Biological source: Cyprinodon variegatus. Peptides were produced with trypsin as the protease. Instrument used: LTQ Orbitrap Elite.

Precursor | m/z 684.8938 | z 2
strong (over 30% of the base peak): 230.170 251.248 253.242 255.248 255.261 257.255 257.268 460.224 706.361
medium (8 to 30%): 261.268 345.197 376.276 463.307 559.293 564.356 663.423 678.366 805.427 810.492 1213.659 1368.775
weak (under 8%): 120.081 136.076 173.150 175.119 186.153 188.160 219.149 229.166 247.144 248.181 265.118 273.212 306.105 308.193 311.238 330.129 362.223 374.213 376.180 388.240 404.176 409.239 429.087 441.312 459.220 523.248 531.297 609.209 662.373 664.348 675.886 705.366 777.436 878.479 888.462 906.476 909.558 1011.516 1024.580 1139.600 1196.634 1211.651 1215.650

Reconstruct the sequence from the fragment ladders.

The precursor at m/z 684.8938, charge 2+, has a neutral mass of 1367.773 Da.

The y-ion series, read from the C-terminus, with a start of 19.018 (water plus a proton):
y1 376.276: +357.258 = K(+229.16)
y2 463.307: +87.031 = S
y3 564.356: +101.049 = T
y4 663.423: +99.067 = V
y5 810.492: +147.069 = F
y6 909.558: +99.066 = V
y7 1024.580: +115.022 = D
The whole peptide (MH+) lies 344.20 above the last y ion, matching D with the terminal +229.16

b series | from N-terminus | start H+ (1.007):
b1 345.197: +344.190 = D with the terminal +229.16
b2 460.224: +115.027 = D
b3 559.293: +99.069 = V
b4 706.361: +147.068 = F
b5 805.427: +99.066 = V
b6 906.476: +101.049 = T
Remaining mass between the last b ion and MH+ - H2O: 444.29 = perhaps K(+229.16) + S (order unknown)

The spectrum is assigned to (+229.16)-DDVFVTSK(+229.16), calculated mass 1367.770 Da.

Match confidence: firm
Peaks accounted for:
y1 376.276
y2 463.307
y3 564.356
y4 663.423
y5 810.492
y6 909.558
y7 1024.580
b1 345.197
b2 460.224
b3 559.293
b4 706.361
b5 805.427
b6 906.476
b6-H2O 888.462
a3 531.297
a4 678.366
a5 777.436
a6 878.479
prec-H2O^2 675.886
prec 1368.775
imm. F 120.081
intact tag 230.170